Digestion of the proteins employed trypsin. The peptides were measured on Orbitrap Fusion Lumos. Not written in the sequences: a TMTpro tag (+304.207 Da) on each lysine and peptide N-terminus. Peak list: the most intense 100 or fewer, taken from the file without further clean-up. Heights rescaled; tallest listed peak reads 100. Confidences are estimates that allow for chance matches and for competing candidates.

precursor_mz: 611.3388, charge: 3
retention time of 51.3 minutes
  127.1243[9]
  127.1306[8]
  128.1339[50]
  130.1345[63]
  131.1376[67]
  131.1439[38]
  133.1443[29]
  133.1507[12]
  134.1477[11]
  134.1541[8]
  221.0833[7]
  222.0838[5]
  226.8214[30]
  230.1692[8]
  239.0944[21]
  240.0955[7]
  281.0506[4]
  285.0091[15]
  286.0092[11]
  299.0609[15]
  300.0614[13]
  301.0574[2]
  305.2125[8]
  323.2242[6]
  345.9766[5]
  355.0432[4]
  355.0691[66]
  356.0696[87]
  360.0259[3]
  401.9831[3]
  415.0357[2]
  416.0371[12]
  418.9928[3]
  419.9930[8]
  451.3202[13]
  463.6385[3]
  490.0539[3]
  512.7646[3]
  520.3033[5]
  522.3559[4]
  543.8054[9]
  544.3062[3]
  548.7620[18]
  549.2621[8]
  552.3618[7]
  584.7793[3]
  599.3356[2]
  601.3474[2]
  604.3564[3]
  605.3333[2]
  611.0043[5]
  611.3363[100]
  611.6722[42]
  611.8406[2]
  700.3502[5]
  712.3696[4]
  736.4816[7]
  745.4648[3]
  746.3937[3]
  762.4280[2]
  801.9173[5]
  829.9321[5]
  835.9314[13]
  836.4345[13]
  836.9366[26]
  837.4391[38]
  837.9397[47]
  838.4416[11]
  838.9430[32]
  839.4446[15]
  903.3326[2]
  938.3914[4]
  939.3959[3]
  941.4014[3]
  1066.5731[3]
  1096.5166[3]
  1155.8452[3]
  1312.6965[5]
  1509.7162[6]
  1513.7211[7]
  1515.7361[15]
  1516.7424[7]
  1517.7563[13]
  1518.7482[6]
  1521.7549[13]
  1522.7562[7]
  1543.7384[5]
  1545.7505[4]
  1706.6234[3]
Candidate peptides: {"SQPEVNDAITK, carrying a sodium ion in place of a proton (+21.982 Da) at an undetermined site": "40%"}
Annotation: 451.3202: y1, 552.3618: y2, 736.4816: y4, 543.8054: y7++, 1312.6965: y9, 520.3033: b2, 746.3937: b4, 1096.5166: b7, 712.3696: y10-NH3++, 599.3356: b3-H2O, 605.3333: p-H2O+++, 611.3363: p+++, 305.2125: tag ion, 127.1243: reporter ion, 127.1306: reporter ion, 128.1339: reporter ion, 130.1345: reporter ion, 131.1376: reporter ion, 131.1439: reporter ion, 133.1443: reporter ion, 133.1507: reporter ion, 134.1477: reporter ion, 134.1541: reporter ion, 544.3062: y7++ isotope, 611.6722: p+++ isotope